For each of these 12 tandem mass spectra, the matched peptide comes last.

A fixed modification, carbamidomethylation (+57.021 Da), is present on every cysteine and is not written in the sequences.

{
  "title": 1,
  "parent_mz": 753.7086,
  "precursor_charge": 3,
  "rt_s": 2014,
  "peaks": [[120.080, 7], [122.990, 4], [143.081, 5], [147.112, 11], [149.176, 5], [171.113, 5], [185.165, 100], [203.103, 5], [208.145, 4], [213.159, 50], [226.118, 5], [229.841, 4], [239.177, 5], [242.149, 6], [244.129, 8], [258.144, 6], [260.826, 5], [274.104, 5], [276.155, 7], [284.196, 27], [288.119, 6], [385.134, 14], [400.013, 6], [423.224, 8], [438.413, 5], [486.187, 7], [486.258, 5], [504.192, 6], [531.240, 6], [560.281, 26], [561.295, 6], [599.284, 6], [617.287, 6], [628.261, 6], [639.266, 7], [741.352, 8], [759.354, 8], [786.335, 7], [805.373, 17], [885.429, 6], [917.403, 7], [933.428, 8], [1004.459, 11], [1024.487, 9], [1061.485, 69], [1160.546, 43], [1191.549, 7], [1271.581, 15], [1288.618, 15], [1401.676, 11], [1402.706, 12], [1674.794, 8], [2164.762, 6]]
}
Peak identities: {"immonium F": 120.080, "internal-AA": 143.081, "y1+": 147.112, "internal-VA": 171.113, "a2+": 185.165, "b2+": 213.159, "internal-AAT-H2O": 226.118, "internal-LQ": 242.149, "internal-AAT": 244.129, "y2-H2O+": 258.144, "internal-GTD": 274.104, "y2+": 276.155, "b3+": 284.196, "internal-TEG": 288.119, "y3+": 423.224, "y9++": 531.240, "y4+": 560.281, "y6+": 805.373, "y7+": 933.428, "y8+": 1004.459, "y9+": 1061.485, "y10+": 1160.546, "y11-NH3+": 1271.581, "y11+": 1288.618, "y12+": 1401.676, "y15+": 1674.794}
Proposed peptide: LVAATEGTDLQVGAQNMHFEK
Confidence in the match: high, 99%
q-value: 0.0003
Order not shown by the fragments: L1-V2, A4-E6, G7-D9, N16-M17

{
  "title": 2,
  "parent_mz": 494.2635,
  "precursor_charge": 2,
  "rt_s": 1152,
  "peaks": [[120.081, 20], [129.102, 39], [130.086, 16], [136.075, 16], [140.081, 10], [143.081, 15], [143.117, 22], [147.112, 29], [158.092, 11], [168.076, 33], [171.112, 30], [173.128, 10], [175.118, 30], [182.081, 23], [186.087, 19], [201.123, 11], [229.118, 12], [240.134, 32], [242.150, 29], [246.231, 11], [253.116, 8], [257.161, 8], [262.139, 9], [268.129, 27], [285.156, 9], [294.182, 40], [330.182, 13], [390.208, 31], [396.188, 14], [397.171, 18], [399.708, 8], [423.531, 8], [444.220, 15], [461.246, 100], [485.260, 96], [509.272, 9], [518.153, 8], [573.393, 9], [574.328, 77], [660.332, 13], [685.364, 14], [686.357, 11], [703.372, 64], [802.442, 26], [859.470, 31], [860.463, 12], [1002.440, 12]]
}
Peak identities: {"a2+": 158.092, "b2-H2O+": 168.076, "y1+": 175.118, "b2+": 186.087, "internal-VE-CO": 201.123, "internal-VE": 229.118, "a3+": 257.161, "b3-NH3+": 268.129, "b3+": 285.156, "y3+": 390.208, "b4-H2O+": 396.188, "b4-NH3+": 397.171, "y4-NH3+": 444.220, "y4+": 461.246, "parent-H2O++": 485.260, "b5-H2O+": 509.272, "y5+": 574.328, "y6+": 703.372, "y7+": 802.442, "y8+": 859.470}
Proposed peptide: QGVEIASQR
Confidence in the match: high, 99%
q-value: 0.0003
Order not shown by the fragments: S7-Q8

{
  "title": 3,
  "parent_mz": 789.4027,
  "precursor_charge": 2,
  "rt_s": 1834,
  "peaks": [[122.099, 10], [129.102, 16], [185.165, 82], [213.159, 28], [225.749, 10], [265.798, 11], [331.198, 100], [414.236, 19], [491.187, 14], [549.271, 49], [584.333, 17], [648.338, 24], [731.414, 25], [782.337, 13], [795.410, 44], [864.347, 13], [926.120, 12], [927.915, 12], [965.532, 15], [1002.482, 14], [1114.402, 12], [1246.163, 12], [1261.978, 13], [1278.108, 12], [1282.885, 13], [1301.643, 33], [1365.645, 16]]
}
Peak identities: {"y1-H2O+": 129.102, "a2+": 185.165, "b2+": 213.159, "y3+": 331.198, "y4-CH4SO+": 414.236, "y5+": 549.271, "y6+": 648.338, "y7+": 795.410, "y13-CH4SO+": 1301.643, "y13+": 1365.645}
Proposed peptide: VIDGNNGLFVAM[Oxidation]PSK
Confidence in the match: fairly high, 90%
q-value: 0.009
Order not shown by the fragments: V1-I2, D3-L8, A11-M12, P13-K15

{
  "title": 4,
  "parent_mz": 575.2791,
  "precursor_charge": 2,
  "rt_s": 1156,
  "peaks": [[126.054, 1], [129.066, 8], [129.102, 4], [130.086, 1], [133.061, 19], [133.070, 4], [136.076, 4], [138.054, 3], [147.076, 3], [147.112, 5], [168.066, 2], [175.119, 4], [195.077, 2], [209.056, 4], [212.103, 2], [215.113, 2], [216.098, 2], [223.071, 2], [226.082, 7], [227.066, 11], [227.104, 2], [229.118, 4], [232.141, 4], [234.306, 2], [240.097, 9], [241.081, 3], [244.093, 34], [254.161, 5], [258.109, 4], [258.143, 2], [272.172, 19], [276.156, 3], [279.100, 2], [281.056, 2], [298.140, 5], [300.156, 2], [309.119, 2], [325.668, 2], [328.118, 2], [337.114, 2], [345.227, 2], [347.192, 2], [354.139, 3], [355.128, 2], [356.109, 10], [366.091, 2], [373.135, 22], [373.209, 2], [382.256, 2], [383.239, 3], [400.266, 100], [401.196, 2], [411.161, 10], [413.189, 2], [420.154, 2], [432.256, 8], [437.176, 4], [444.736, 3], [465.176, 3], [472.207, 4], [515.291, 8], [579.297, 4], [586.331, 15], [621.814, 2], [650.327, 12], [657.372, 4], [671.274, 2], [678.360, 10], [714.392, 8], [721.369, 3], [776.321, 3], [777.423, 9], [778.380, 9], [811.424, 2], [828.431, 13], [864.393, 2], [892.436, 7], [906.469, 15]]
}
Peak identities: {"y1-H2O+": 129.102, "y1-NH3+": 130.086, "immonium Y": 136.076, "y1+": 147.112, "a2+": 216.098, "b2-H2O+": 226.082, "b2-NH3+": 227.066, "internal-EV": 229.118, "internal-QE-H2O": 240.097, "b2+": 244.093, "internal-PR": 254.161, "internal-QE": 258.109, "b3-H2O+": 355.128, "b3-NH3+": 356.109, "b3+": 373.135, "y3-H2O+": 382.256, "y3-NH3+": 383.239, "y3+": 400.266, "y7-H2O++": 444.736, "b4+": 472.207, "y4+": 515.291, "y5+": 678.360, "y6+": 777.423, "y7+": 906.469}
Proposed peptide: DQEVYDPRK
Confidence in the match: high, 99%
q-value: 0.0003
Order not shown by the fragments: D1-Q2, P7-R8

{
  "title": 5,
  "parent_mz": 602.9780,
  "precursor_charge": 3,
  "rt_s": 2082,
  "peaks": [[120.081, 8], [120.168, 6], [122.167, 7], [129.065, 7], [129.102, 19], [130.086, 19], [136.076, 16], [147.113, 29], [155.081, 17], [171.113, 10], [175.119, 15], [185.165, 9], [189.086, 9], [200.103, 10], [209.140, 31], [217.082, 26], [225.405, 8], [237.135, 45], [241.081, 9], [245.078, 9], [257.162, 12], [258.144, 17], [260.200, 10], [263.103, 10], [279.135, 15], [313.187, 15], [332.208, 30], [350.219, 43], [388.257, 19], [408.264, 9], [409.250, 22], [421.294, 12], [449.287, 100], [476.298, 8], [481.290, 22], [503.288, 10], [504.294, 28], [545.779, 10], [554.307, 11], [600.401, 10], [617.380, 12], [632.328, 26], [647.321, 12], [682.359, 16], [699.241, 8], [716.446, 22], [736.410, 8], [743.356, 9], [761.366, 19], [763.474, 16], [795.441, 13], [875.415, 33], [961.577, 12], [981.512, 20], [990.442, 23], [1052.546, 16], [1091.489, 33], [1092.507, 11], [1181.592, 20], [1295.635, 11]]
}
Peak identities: {"y1-H2O+": 129.102, "y1-NH3+": 130.086, "y1+": 147.113, "internal-PG": 155.081, "internal-GI": 171.113, "internal-TD-CO": 189.086, "a2+": 209.140, "internal-TD": 217.082, "b2+": 237.135, "internal-ED": 245.078, "y2-H2O+": 257.162, "y2-NH3+": 258.144, "b3-H2O+": 332.208, "b3+": 350.219, "y3+": 388.257, "b8++": 409.250, "a4+": 421.294, "b4+": 449.287, "y4+": 503.288, "y5+": 632.328, "b7+": 716.446, "y6-H2O+": 743.356, "y6+": 761.366, "y7+": 875.415, "y8+": 990.442, "y9+": 1091.489}
Proposed peptide: HVLVPGITDNEEDLQK
Confidence in the match: high, 99%
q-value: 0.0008
Order not shown by the fragments: H1-V2, P5-I7, L14-Q15

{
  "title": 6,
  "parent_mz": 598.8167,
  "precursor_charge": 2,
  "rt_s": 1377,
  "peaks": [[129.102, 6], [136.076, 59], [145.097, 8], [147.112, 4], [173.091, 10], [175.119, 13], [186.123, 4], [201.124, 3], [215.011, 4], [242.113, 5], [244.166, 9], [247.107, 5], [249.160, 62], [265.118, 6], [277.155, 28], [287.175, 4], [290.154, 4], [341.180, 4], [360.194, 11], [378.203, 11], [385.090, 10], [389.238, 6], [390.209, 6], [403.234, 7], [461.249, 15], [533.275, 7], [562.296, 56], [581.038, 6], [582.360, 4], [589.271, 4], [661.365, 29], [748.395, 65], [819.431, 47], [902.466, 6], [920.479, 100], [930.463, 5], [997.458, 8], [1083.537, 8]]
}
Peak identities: {"immonium Y": 136.076, "internal-TA-CO": 145.097, "internal-TA": 173.091, "y1+": 175.119, "internal-VT": 201.124, "internal-YT-H2O": 247.107, "a2+": 249.160, "internal-YT": 265.118, "b2+": 277.155, "b3-H2O+": 360.194, "b3+": 378.203, "y4+": 390.209, "y5+": 461.249, "y11-H2O++": 533.275, "y6+": 562.296, "y7+": 661.365, "y8+": 748.395, "y9+": 819.431, "y10-H2O+": 902.466, "y10+": 920.479, "y11+": 1083.537}
Proposed peptide: LYTASVTATGGR
Confidence in the match: high, 99%
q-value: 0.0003
Order not shown by the fragments: T9-G11

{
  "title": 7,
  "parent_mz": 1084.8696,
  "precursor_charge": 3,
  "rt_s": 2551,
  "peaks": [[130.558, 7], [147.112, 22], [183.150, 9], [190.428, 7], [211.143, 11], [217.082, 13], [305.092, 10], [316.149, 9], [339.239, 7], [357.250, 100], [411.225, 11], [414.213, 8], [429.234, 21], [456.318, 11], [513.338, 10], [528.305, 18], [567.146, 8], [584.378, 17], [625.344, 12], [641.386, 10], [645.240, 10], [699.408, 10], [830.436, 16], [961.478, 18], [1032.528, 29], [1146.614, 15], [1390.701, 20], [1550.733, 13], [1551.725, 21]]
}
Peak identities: {"y1+": 147.112, "internal-PL-CO": 183.150, "internal-PL": 211.143, "internal-SE": 217.082, "internal-CGS": 305.092, "internal-VSE": 316.149, "y3-H2O+": 339.239, "y3+": 357.250, "b4-H2O+": 411.225, "b4+": 429.234, "y4+": 456.318, "y5+": 513.338, "b5+": 528.305, "y6+": 584.378, "b6+": 641.386, "y7+": 699.408, "y8+": 830.436, "y9+": 961.478, "y10+": 1032.528, "y14+": 1390.701, "y15+": 1550.733, "y15+ isotope": 1551.725}
Proposed peptide: LVSEVLESNGSTSQASICGSTLAMMDAGVPLK
Confidence in the match: fairly high, 90%
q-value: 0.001
Order not shown by the fragments: L1-E4, E7-I17, G19-L22, P30-L31

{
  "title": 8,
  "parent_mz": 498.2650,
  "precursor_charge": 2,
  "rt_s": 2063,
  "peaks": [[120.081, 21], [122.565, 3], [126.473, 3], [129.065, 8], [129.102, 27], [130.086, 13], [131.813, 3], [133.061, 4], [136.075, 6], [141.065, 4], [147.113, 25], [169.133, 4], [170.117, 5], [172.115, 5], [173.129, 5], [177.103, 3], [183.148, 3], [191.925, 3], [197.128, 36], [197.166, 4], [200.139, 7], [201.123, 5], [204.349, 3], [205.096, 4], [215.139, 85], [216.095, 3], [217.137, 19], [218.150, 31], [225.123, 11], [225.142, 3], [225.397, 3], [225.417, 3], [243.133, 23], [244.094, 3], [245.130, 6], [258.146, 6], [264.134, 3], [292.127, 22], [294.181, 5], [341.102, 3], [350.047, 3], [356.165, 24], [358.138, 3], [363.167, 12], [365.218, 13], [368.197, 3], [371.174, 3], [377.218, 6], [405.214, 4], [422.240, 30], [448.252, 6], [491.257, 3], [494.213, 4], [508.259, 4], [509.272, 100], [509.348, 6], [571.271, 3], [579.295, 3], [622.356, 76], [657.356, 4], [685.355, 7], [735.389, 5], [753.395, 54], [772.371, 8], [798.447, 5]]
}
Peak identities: {"immonium F": 120.081, "y1-H2O+": 129.102, "y1-NH3+": 130.086, "y1+": 147.113, "internal-GF-CO": 177.103, "y2-H2O+": 200.139, "y2-NH3+": 201.123, "internal-GF": 205.096, "a2+": 215.139, "internal-LM-CO": 217.137, "y2+": 218.150, "b2-H2O+": 225.123, "b2+": 243.133, "internal-LM": 245.130, "internal-LSG": 258.146, "internal-SGF": 292.127, "b3-H2O+": 356.165, "internal-SGFA": 363.167, "y3+": 365.218, "y7-H2O++": 368.197, "y4-NH3+": 405.214, "y4+": 422.240, "y5-H2O+": 491.257, "y5+": 509.272, "y6+": 622.356, "y7-H2O+": 735.389, "y7+": 753.395}
Proposed peptide: ELMLSGFAK
Confidence in the match: high, 99%
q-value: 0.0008
Order not shown by the fragments: E1-L2

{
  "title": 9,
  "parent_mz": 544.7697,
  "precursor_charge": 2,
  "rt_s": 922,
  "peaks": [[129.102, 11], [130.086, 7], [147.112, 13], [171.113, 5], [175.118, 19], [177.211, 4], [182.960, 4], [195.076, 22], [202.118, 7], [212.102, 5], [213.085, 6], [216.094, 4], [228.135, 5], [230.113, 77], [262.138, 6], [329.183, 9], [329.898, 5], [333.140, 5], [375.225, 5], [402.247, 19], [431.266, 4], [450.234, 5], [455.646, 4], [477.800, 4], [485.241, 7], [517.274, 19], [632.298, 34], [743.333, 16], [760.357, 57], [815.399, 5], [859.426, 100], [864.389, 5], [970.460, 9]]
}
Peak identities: {"y1+": 175.118, "a2+": 202.118, "b2-H2O+": 212.102, "b2-NH3+": 213.085, "internal-QV": 228.135, "b2+": 230.113, "b3+": 329.183, "y3+": 402.247, "y8-H2O++": 485.241, "y4+": 517.274, "y5+": 632.298, "y6-NH3+": 743.333, "y6+": 760.357, "y7+": 859.426, "y8-NH3+": 970.460}
Proposed peptide: TQVQDDQVR
Confidence in the match: high, 99%
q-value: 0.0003
Order not shown by the fragments: T1-Q2, Q7-V8

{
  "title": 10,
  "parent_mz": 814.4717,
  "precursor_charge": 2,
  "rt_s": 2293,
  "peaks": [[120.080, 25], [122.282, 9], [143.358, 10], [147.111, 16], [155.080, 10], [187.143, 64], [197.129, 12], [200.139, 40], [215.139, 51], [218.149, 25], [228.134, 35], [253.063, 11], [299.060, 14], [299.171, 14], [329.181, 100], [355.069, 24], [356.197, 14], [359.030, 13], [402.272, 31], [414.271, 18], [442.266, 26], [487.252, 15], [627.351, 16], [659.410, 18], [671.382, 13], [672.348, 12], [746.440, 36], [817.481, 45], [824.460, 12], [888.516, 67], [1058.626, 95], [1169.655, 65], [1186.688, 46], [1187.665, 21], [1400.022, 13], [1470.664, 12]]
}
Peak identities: {"y1+": 147.111, "a2+": 187.143, "b2-H2O+": 197.129, "y2-H2O+": 200.139, "b2+": 215.139, "y2+": 218.149, "internal-LN": 228.134, "internal-IQG": 299.171, "b3+": 329.181, "y4+": 402.272, "a4+": 414.271, "b4+": 442.266, "b6+": 627.351, "y7+": 659.410, "y8+": 746.440, "y9+": 817.481, "y10+": 888.516, "y12+": 1058.626, "y13-NH3+": 1169.655, "y13+": 1186.688}
Proposed peptide: TLNIQGIAASSGIAIAK
Confidence in the match: high, 99%
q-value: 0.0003
Order not shown by the fragments: T1-L2, S11-I13, A14-I15

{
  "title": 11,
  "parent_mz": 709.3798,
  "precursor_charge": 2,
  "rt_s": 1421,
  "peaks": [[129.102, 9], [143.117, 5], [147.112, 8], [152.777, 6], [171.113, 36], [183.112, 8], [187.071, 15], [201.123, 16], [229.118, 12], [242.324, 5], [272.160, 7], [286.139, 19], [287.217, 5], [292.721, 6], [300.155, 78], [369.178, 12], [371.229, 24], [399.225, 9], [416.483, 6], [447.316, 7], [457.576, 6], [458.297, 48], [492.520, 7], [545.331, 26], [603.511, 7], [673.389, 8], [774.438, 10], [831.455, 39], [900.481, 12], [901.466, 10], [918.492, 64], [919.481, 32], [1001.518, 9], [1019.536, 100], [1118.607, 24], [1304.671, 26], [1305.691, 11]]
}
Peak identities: {"y1-H2O+": 129.102, "a2+": 143.117, "y1+": 147.112, "b2+": 171.113, "internal-VT-H2O": 183.112, "internal-GE": 187.071, "internal-VT": 201.123, "internal-EV": 229.118, "a3+": 272.160, "internal-GEV": 286.139, "b3+": 300.155, "a4+": 371.229, "b4+": 399.225, "y4+": 458.297, "y5+": 545.331, "y6+": 673.389, "y7+": 774.438, "y8+": 831.455, "y9-H2O+": 900.481, "y9-NH3+": 901.466, "y9+": 918.492, "y10-H2O+": 1001.518, "y10+": 1019.536, "y11+": 1118.607, "y13+": 1304.671}
Proposed peptide: IGEVTSGTQSPTLK
Confidence in the match: high, 99%
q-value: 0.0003
Order not shown by the fragments: P11-L13

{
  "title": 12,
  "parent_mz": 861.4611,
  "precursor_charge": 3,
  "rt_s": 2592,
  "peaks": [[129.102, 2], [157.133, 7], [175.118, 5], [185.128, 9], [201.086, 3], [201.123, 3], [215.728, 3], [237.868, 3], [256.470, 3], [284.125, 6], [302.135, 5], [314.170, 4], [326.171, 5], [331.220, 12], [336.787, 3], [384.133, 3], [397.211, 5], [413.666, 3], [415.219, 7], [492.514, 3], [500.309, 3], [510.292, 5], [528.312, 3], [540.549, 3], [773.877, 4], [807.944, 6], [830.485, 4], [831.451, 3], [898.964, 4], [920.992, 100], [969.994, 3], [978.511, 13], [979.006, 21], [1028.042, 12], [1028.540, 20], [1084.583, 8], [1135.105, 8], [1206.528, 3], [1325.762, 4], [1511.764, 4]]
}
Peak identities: {"a2+": 157.133, "y1+": 175.118, "b2+": 185.128, "internal-AE": 201.086, "internal-AET-H2O": 284.125, "internal-AET": 302.135, "b3+": 314.170, "y2+": 331.220, "b4-H2O+": 397.211, "b4+": 415.219, "b5-H2O+": 510.292, "y15++": 807.944, "y7+": 830.485, "y17++": 920.992, "y18-NH3++": 969.994, "y18++": 978.511, "y18++ isotope": 979.006, "y19++": 1028.042, "y19++ isotope": 1028.540, "y20++": 1084.583, "y21++": 1135.105}
Proposed peptide: LAETLVDPETGEILAAEGTILDRR
Confidence in the match: fairly high, 90%
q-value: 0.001
Order not shown by the fragments: L1-A2, P8-E9, T10-E17, G18-D22

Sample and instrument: Enzyme used for proteolysis: trypsin. Spectra were acquired by HCD fragmentation; the instrument was Q Exactive HF.